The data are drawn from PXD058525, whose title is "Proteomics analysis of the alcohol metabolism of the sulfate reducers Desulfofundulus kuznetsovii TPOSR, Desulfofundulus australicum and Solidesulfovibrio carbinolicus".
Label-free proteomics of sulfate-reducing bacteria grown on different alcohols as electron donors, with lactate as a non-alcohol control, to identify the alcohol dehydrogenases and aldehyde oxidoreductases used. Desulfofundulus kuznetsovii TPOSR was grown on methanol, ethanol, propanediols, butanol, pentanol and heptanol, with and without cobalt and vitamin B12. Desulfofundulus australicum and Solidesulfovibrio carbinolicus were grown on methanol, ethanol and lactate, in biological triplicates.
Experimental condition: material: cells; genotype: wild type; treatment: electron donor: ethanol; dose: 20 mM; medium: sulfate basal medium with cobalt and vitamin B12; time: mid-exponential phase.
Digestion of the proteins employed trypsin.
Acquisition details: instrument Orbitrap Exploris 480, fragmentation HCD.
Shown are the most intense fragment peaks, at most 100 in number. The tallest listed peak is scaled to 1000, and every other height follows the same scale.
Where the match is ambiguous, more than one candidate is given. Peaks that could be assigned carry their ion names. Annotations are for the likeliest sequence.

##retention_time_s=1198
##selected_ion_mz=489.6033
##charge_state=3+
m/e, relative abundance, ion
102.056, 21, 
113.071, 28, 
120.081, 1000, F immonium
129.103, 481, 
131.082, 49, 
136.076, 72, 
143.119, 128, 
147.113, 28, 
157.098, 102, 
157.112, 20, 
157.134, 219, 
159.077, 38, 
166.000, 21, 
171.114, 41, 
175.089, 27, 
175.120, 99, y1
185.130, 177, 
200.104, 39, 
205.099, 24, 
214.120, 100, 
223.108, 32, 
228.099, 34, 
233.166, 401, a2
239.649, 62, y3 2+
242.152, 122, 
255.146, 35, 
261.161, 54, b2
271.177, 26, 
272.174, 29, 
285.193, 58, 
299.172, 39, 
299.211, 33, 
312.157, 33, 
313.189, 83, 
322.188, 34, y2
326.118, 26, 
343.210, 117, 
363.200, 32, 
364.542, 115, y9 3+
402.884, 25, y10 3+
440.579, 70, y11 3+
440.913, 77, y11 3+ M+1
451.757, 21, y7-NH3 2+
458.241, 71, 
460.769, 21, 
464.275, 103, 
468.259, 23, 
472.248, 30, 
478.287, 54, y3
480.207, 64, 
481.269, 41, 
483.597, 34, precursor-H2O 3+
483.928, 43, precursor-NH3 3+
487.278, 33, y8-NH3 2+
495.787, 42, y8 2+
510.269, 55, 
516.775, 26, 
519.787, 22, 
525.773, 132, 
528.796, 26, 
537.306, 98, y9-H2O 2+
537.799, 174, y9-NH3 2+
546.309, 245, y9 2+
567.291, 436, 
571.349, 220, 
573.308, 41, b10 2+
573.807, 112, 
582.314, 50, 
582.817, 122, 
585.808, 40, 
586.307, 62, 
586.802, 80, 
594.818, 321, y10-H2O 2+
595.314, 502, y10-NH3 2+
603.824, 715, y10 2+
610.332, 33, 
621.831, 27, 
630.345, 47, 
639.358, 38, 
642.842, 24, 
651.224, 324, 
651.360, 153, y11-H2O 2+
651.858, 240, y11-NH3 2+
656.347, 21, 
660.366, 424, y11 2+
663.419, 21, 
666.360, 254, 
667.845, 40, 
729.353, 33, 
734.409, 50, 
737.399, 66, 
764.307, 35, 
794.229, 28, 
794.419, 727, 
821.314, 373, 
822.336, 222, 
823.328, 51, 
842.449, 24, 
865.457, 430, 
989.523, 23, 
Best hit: FLDTAGRIDRFR (0.99)
Chemical formula: C65H103N21O18; Matched intensity: 42%; Backbone bonds with an ion: 7 of 11; Protein match: Large ribosomal subunit protein bL31 (rpmE, A0A4P6HJX7); Protein positions: 50-61
Probable second peptide in the scan: IAGAVGFSTR [z=2] - 185.130 b2 | 242.152 b3 | 313.189 b4 | 363.200 y3 | 510.269 y4 | 567.291 y5 | 666.360 y6 | 737.399 y7 | 794.419 y8 | 865.457 y9